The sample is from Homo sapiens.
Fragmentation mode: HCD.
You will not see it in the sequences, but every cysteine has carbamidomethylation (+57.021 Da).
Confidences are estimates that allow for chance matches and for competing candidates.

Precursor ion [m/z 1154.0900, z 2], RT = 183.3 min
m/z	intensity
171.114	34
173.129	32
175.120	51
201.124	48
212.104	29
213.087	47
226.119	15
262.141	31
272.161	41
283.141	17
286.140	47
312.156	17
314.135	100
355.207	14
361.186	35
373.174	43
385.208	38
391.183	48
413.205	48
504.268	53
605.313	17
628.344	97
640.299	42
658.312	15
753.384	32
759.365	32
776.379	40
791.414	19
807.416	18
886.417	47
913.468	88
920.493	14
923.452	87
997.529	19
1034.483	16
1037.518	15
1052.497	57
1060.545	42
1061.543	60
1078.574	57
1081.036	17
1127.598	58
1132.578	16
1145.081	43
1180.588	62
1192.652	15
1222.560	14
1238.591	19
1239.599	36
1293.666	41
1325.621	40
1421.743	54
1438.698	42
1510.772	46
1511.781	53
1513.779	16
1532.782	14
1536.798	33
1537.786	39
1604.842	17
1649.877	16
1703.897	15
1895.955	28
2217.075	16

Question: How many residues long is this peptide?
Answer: Residues: 21.

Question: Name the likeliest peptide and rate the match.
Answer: TPDVSSALDKLKEFGNTLEDK (confidence 0.99)

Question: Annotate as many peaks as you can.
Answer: 262.141 -> y2; 391.183 -> y3; 504.268 -> y4; 605.313 -> y5; 776.379 -> y7; 923.452 -> y8; 1052.497 -> y9; 1180.588 -> y10; 1293.666 -> y11; 1536.798 -> y13; 1649.877 -> y14; 997.529 -> y18 2+; 314.135 -> b3; 413.205 -> b4; 658.312 -> b7; 886.417 -> b9; 1127.598 -> b11; 628.344 -> b12 2+; 1081.036 -> b20 2+; 373.174 -> y3-H2O; 759.365 -> y7-NH3; 1034.483 -> y9-H2O; 1703.897 -> y15-NH3; 640.299 -> b7-H2O; 753.384 -> b8-H2O; 1513.779 -> b14-H2O; 171.114 -> a2; 286.140 -> a3; 385.208 -> a4; 1145.081 -> precursor-H2O 2+; 213.087 -> int(PD); 272.161 -> int(SAL); 312.156 -> int(PDV)

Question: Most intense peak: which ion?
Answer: That's b3 at m/z 314.135, in other words the first 3 residues (TPD), charge 1+.